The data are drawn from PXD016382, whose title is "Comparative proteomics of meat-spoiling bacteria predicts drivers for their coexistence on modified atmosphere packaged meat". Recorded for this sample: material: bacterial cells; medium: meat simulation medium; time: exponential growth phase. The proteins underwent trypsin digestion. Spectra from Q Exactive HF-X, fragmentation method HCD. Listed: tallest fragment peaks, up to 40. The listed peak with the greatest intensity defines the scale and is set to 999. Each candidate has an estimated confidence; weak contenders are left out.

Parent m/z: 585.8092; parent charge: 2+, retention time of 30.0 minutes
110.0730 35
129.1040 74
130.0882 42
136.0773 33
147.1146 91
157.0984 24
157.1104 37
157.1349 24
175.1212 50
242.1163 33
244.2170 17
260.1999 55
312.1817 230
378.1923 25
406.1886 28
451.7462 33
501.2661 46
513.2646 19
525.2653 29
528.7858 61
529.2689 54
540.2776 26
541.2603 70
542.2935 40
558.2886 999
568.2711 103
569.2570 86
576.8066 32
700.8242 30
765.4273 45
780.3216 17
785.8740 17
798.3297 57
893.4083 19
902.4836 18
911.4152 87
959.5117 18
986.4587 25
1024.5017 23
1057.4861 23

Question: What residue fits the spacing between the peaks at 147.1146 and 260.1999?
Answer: The two peaks differ by 113.0853; this matches leucine or isoleucine (L/I), residue mass 113.0841.

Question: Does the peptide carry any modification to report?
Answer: None to report.

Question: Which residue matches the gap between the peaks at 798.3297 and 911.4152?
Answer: gap=113.0855; residue=leucine or isoleucine (L/I); residue mass=113.0841

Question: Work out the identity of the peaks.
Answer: 147.1146 [y1 +K] | 260.1999 [y2 +I] | 765.4273 [y7] | 902.4836 [y8 +H] | 451.7462 [y8^2] | 959.5117 [y9 +G] | 528.7858 [y10^2 +P] | 406.1886 [b5] | 798.3297 [b9] | 911.4152 [b10 +I] | 1024.5017 [b11 +I] | 129.1040 [y1-H2O] | 130.0882 [y1-NH3] | 780.3216 [b9-H2O] | 893.4083 [b10-H2O] | 378.1923 [a5] | 576.8066 [parent-H2O^2] | 110.0730 [imm. H]

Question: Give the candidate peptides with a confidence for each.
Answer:
1) GGPGHSSSMIIK: 99%

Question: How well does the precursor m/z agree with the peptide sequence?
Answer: Theory gives m/z 585.8004; the error is then +15.0 ppm.

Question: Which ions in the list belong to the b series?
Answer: b5, b9, b10 and b11.

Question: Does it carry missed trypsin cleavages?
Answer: There are none.

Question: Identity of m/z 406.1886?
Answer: The annotation at m/z 406.1886 is b5, which stands for the first 5 residues (GGPGH), charge 1+.